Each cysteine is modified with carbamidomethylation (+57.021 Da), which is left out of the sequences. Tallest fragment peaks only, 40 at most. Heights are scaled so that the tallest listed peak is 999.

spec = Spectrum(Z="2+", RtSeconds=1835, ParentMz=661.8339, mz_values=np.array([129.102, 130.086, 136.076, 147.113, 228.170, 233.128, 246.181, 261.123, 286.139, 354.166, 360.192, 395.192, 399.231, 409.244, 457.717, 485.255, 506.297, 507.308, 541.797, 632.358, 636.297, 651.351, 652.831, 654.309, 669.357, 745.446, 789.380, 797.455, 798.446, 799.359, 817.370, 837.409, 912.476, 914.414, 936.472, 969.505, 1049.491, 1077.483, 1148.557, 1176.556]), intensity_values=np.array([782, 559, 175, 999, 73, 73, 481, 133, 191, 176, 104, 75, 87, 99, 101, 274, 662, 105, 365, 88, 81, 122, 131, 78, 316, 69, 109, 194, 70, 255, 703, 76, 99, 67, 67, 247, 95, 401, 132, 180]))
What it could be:
* [Gln->pyro-Glu]-QELGDKYPYVK | firm, 99%
Mods: cyclisation to pyroglutamate on the N-terminus | Theoretical neutral mass: 1321.6554 Da | Precursor error: -1.6 ppm | Share of listed intensity explained: 92% | Cleavages seen: 9 of 10 | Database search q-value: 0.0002 | From protein: Alveolin domain containing intermediate filament IMC1 (BN1205_024030, A0A0F7V263) | Organism: Toxoplasma gondii | Measured neutral mass: 1321.653 Da | Residues the ladder does not order: Q1-E2
Interpreted peaks: 129.102 -> y_1-H2O, 130.086 -> y_1-NH3, 136.076 -> imm Y, 147.113 -> y_1, 228.170 -> y_2-H2O, 233.128 -> int. YP-CO, 246.181 -> y_2, 261.123 -> int. YP, 286.139 -> int. LGD, 354.166 -> b_3, 360.192 -> int. PYV, 399.231 -> y_6++, 409.244 -> y_3, 457.717 -> b_8++, 485.255 -> y_8++, 506.297 -> y_4, 541.797 -> y_9++, 636.297 -> b_6-H2O, 652.831 -> parent-H2O++, 654.309 -> b_6, 669.357 -> y_5, 789.380 -> a_7, 797.455 -> y_6, 799.359 -> b_7-H2O, 817.370 -> b_7, 912.476 -> y_7, 969.505 -> y_8, 1049.491 -> a_9, 1077.483 -> b_9, 1148.557 -> a_10, 1176.556 -> b_10

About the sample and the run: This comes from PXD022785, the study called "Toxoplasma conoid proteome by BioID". The material is from Toxoplasma gondii RH. The study sought to identify conoid-associated proteins in Toxoplasma gondii tachyzoites by proximity biotinylation (BioID). Three apical bait proteins (SAS6L, RNG2, MORN3) were fused to the biotin ligase BirA*, and streptavidin-enriched proteins were compared with those from the untagged parental line by label-free spectral counting. Sample details: strain: RH Δku80 TATi; material: tachyzoites; treatment: biotin; dose: 150 µM; time: 24 h; medium: ED1 medium in human foreskin fibroblasts; extract: streptavidin pulldown. The proteins were cleaved with trypsin. Spectra were acquired on Q Exactive.